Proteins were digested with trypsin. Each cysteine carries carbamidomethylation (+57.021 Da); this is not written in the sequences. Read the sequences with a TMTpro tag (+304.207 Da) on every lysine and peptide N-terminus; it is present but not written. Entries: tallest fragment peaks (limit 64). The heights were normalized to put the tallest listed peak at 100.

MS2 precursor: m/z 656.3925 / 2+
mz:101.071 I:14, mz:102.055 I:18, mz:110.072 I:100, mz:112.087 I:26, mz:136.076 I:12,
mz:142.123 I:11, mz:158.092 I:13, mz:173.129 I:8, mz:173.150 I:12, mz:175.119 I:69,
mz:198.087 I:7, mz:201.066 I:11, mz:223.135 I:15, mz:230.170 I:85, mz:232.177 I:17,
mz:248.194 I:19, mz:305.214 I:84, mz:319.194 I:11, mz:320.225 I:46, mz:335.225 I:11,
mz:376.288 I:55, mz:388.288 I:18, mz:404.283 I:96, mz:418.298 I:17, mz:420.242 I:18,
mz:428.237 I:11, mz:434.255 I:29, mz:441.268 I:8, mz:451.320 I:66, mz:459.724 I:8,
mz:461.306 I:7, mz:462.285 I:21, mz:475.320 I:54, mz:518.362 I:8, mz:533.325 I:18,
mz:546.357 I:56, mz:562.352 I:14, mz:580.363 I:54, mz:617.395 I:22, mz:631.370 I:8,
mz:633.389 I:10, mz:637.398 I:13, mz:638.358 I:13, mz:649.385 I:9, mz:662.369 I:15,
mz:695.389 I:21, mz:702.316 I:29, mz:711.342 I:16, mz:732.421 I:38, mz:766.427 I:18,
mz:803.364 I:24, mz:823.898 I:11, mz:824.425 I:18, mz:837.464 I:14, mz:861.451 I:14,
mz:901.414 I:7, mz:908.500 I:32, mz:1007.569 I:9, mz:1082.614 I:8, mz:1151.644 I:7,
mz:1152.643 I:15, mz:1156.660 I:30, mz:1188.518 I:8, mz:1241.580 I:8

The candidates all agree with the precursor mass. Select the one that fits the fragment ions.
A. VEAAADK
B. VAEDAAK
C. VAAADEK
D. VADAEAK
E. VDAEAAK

Option: C; peptide: VAAADEK. How many b and y ions does each candidate match? 5 for A, 6 for B, 11 for C, 6 for D and 4 for E.

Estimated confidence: 0.99
Interpreted peaks: 102.055 -> immonium E, 305.214 -> intact tag, 376.288 -> a1, 404.283 -> b1, 451.320 -> y1, 475.320 -> b2, 518.362 -> a3, 546.357 -> b3, 562.352 -> y2-18, 580.363 -> y2, 617.395 -> b4, 695.389 -> y3, 732.421 -> b5, 766.427 -> y4, 837.464 -> y5, 908.500 -> y6